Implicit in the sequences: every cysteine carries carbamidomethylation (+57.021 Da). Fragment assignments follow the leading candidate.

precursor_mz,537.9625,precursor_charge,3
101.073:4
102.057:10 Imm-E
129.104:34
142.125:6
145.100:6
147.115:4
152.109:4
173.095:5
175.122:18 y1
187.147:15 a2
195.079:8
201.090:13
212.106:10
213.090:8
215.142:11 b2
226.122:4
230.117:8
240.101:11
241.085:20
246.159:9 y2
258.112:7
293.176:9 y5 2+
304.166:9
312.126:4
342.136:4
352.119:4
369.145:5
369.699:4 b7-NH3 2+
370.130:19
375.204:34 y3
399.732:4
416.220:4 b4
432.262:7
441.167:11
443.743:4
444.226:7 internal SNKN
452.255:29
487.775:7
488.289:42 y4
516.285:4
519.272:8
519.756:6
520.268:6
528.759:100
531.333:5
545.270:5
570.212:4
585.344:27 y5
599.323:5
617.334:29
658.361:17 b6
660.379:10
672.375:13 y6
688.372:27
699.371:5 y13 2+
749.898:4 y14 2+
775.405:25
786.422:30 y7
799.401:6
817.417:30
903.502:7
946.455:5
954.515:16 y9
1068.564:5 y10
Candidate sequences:
- LTSNKNPANSPIEAR	0.99
Modifications: none
Precursor mass error: +17.4 ppm
Intensity explained: 34%
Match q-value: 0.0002
Source protein: DUF2207 domain-containing protein (CKN69_09655, A0A7Z8CX30)
Position in protein: 202-216
Probable co-eluting peptide: QEEAELAER/2 at m/z 537.76, with b2 258.112, y2 304.166, y5 617.334, y6 688.372, y7 817.417, y8 946.455

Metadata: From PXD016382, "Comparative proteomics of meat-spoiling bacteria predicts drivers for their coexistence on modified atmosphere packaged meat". Digestion of the proteins employed trypsin. Run on Q Exactive HF-X, fragmented with HCD.